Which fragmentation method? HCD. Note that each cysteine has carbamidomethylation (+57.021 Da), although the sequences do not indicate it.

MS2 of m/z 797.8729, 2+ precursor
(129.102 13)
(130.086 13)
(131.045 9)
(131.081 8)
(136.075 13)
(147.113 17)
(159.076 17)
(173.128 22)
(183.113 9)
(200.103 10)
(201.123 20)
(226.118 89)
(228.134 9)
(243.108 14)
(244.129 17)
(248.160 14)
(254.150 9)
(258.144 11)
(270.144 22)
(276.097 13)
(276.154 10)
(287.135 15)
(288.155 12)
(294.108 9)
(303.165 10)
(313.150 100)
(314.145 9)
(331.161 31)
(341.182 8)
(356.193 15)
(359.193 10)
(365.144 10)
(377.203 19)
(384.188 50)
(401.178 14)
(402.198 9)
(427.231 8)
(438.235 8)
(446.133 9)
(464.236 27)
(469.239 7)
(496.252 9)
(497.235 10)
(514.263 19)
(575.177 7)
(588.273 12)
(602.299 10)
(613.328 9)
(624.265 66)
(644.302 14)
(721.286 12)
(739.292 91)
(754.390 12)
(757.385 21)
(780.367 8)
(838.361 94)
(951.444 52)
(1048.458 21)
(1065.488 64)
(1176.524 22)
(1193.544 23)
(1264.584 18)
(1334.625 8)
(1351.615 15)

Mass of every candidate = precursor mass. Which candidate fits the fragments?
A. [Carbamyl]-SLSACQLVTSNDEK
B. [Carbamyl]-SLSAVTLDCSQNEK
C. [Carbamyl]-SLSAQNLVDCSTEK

It's C: [Carbamyl]-SLSAQNLVDCSTEK. Matched ions (b and y): 9 for A, 9 for B and 18 for C.

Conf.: 0.99
Ion assignments:
mz,ion
129.102,y_1-H2O
130.086,y_1-NH3
131.045,b_1
131.081,internal SA-CO
147.113,y_1
159.076,internal SA
173.128,internal LS-CO
183.113,internal LS-H2O
200.103,internal AQ
201.123,internal LS
226.118,b_2-H2O
228.134,internal NL
243.108,internal QN
244.129,b_2
258.144,y_2-H2O
276.154,y_2
287.135,internal SAQ
303.165,a_3
313.150,b_3-H2O
314.145,internal AQN
331.161,b_3
356.193,internal QNL
359.193,y_3-H2O
377.203,y_3
384.188,b_4-H2O
401.178,internal SAQN
402.198,b_4
427.231,internal AQNL
464.236,y_4
588.273,y_10-H2O++
624.265,y_5
644.302,b_6
721.286,y_6-H2O
739.292,y_6
757.385,b_7
838.361,y_7
951.444,y_8
1048.458,y_9-NH3
1065.488,y_9
1176.524,y_10-NH3
1193.544,y_10
1264.584,y_11
1351.615,y_12